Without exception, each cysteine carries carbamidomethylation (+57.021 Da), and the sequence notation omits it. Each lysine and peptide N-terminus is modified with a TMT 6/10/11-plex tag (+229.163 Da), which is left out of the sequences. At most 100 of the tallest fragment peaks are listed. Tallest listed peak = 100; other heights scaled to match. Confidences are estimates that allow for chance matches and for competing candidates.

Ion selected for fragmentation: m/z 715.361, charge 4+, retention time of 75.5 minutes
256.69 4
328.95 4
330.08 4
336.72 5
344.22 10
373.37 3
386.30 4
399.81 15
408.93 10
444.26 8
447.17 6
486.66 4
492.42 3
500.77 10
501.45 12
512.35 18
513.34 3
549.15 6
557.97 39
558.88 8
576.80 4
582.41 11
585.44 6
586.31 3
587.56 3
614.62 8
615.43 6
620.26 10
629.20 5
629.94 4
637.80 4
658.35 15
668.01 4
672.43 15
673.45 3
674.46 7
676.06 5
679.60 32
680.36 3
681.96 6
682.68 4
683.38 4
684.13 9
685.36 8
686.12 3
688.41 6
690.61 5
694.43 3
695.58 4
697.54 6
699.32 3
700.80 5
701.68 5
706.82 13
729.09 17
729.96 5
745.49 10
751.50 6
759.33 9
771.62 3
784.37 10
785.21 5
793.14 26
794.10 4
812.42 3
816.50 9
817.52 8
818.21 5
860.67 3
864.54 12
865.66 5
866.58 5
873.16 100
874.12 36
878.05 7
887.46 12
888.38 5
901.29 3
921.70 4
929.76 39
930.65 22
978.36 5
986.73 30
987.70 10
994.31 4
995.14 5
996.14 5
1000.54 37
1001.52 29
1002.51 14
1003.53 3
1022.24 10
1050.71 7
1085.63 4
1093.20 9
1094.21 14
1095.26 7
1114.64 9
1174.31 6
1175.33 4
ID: NPACSGANICQVKPNDQHFSR
How sure: high
Not ruled out: n/a
Mods: only the fixed ones
Calculated monoisotopic mass: 2857.4118 Da
Intensity explained: 54%
Backbone bonds with an ion: 13 of 20
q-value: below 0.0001
Species: Homo sapiens
Residues the ladder does not order: P2-A3, P14-D16, Q17-R21
Fragment ions: b1+ = 344.22; b6++ = 408.93; b7++ = 444.26; y8++ = 500.77; b3+ = 512.35; b3+ iso1 = 513.34; b9++ = 557.97; y12+++ = 582.41; y13+++ = 620.26; b10++ = 637.80; y14+++ = 658.35; b4+ = 672.43; b4+ iso1 = 673.45; y5+ = 674.46; y9++ = 679.60; y10++ = 729.09; b5+ = 759.33; y11++ = 793.14; b6+ = 816.50; y12++ = 873.16; b7+ = 887.46; b7+ iso1 = 888.38; y13++ = 929.76; y14++ = 986.73; y8+ = 1000.54; y15++ = 1022.24; y16++ = 1050.71; b16++ = 1093.20; y17++ = 1094.21; b9+ = 1114.64; y18++ = 1174.31

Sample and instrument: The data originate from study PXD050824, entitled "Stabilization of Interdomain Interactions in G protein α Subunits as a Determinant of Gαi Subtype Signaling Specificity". Species sampled: Homo sapiens. Proteins were cut into peptides with trypsin. Spectra from Orbitrap Fusion, fragmentation method CID. The fragment scans are low resolution (about ±0.5 m/z).